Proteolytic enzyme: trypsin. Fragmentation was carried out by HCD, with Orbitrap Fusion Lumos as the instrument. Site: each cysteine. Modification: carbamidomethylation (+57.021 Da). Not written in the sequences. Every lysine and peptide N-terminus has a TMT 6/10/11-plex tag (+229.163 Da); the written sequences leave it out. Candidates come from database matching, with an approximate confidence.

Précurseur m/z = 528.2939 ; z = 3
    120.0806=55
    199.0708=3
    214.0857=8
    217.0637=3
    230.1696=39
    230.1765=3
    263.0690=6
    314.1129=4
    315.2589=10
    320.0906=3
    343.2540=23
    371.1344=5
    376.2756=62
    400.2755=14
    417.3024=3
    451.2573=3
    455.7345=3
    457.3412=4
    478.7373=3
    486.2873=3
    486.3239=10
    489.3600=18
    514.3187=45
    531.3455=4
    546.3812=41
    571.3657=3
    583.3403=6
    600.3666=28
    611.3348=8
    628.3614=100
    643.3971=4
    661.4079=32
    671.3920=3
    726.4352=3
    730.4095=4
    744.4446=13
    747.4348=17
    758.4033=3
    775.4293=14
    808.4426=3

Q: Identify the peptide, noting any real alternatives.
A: IGNNFM(+15.99)DGLK
Estimated confidence: secure
Alternative assignments: n/a

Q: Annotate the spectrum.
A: F immonium (120.0806), intact tag (230.1696), int. M(+15.99)D (263.0690), a1 (315.2589), int. M(+15.99)DG (320.0906), b1 (343.2540), y1 (376.2756), b2 (400.2755), a3 (486.3239), y2 (489.3600), b3 (514.3187), y3 (546.3812), a4 (600.3666), b4-NH3 (611.3348), b4 (628.3614), y4-H2O (643.3971), y4 (661.4079), y5-CH4SO (744.4446), a5 (747.4348), b5-NH3 (758.4033), b5 (775.4293), y5 (808.4426)

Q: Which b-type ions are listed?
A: b1, b2, b3, b4 and b5.

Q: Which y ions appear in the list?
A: y1, y2, y3, y4 and y5.